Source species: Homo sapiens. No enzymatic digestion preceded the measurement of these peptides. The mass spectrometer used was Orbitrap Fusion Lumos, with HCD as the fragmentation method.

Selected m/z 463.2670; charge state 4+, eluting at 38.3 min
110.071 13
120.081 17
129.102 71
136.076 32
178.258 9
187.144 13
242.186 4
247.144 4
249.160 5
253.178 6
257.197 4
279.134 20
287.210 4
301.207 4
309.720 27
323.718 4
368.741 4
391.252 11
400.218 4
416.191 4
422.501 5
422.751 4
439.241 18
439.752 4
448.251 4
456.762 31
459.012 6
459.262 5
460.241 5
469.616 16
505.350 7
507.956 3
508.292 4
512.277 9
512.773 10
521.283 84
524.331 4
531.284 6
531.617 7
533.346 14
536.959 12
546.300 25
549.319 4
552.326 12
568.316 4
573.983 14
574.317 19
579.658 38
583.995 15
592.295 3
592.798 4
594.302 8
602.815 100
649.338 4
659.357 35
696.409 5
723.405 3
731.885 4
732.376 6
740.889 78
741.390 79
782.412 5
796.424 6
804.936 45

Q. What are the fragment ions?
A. y2 +PY = 279.134 | y3 +H = 416.191 | y6^2+ +ARR = 400.218 | y7^2+ +I = 456.762 | y8^2+ +E = 521.283 | y9^2+ +Y = 602.815 | y10^2+ +L = 659.357 | y11^2+ +Y = 740.889 | y12^2+ +K = 804.936 | y12^3+ = 536.959 | y13^3+ +K = 579.658 | b2 +LK = 242.186 | b4 +KY = 533.346 | b5^2+ +L = 323.718 | y6-NH3 = 782.412 | y7-NH3^2+ = 448.251 | y8-H2O^2+ = 512.277 | y8-NH3^2+ = 512.773 | y9-NH3^2+ = 594.302 | y11-H2O^2+ = 731.885 | y11-NH3^2+ = 732.376 | y12-NH3^2+ = 796.424 | a4 = 505.350 | parent-NH3^4+ = 459.012 | internal KK = 257.197 | internal KYLY = 568.316 | immonium H = 110.071 | immonium Y = 136.076 | parent-NH3^4+ isotope = 459.262 | y11^2+ isotope = 741.390

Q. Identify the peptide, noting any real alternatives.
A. LKKYLYEIARRHPY
Probability: 0.99
Competing matches: none found

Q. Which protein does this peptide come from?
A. Albumin (ALB, P02768), residues 159 to 172.

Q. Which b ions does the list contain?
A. b2, b4 and b5.

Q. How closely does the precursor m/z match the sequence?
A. The error is +1.4 ppm, given a calculated m/z of 463.2663.

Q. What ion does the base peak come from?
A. At m/z 602.815 the ion is y9^2+, which denotes the last 9 residues (YEIARRHPY), charge 2+.